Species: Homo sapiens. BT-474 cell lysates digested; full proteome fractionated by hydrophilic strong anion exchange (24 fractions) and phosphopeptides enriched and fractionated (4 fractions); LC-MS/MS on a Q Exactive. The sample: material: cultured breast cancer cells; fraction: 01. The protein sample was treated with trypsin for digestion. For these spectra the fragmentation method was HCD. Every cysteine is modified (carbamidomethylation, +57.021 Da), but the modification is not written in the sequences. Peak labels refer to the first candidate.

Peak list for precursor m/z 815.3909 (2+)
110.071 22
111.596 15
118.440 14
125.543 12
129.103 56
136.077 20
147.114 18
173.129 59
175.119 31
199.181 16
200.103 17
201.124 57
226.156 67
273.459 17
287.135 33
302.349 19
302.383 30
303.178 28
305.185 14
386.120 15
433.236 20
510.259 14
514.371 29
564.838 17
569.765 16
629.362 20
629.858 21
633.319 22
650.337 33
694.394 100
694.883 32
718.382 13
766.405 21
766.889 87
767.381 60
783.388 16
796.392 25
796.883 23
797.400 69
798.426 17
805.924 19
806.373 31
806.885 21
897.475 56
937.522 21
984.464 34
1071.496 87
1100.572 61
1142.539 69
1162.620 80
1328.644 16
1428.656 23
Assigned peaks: {"129.103": "y1-H2O", "136.077": "immonium Y", "147.114": "y1", "173.129": "a2", "201.124": "b2", "287.135": "int. TGQ", "305.185": "y3", "433.236": "y4", "633.319": "y6", "796.392": "y7", "797.400": "y7 iso1", "806.373": "prec-NH3²⁺", "984.464": "y9", "1071.496": "y10", "1142.539": "y11", "1428.656": "y14"}
Candidate sequences:
* SLTGQASSTYAEQTGK at M+1 90%
Calculated mass: 1627.7689 Da | Explained intensity: 37% | Backbone bonds with an ion: 9 of 15